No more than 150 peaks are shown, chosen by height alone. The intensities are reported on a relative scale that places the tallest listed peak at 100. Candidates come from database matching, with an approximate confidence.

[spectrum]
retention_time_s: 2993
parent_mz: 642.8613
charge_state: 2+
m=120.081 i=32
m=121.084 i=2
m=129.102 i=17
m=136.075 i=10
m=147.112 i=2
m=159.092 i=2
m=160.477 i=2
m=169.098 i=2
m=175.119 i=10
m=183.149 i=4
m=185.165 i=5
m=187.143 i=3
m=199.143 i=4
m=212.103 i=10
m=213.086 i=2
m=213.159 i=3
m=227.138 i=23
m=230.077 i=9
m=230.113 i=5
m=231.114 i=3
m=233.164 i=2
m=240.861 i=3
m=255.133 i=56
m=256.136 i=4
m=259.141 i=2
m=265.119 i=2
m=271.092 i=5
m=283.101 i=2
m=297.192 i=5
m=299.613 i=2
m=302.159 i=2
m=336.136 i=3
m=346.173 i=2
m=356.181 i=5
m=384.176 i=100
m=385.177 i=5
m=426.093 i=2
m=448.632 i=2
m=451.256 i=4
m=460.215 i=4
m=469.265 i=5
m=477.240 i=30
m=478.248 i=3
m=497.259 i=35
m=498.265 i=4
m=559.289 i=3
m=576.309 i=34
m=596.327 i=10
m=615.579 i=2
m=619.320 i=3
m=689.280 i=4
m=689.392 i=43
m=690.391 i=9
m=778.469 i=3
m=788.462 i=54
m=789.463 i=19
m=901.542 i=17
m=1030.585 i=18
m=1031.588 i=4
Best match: (+26)-IDEIVLVGGSTR
Reliability: very likely
Alternatives: none in contention
Modified residues: an acetaldehyde adduct on the N-terminus
Theoretical neutral mass: 1283.7085 Da
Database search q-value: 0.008
Protein's organism: Plasmodium falciparum
Order taken from the database: I1-D2, G8-T11
Peak assignments: 175.119: y1, 185.165: int(IV-CO), 213.159: int(IV), 227.138: a2, 255.133: b2, 256.136: b2 isotope, 259.141: y2-NH3, 346.173: y3-NH3, 356.181: a3, 384.176: b3, 385.177: b3 isotope, 460.215: y5-NH3, 469.265: a4, 477.240: y5, 478.248: y5 isotope, 497.259: b4, 498.265: b4 isotope, 576.309: y6, 596.327: b5, 689.392: y7, 690.391: y7 isotope, 788.462: y8, 789.463: y8 isotope, 901.542: y9, 1030.585: y10, 1031.588: y10 isotope

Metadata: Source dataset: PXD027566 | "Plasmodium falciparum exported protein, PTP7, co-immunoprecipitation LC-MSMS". Source organism: Plasmodium falciparum 3D7. The sample: material: infected red blood cells, mid-trophozoite stage; genotype: PTP7-GFP endogenous tag; treatment: GFP-Trap pull-down of PTP7-GFP; time: mid-trophozoite stage; medium: RPMI 1640 with human serum and AlbuMAX II, human red blood cells; extract: co-immunoprecipitation eluate (GFP-Trap). Digestion protease: trypsin. The instrument in this experiment was Q Exactive HF.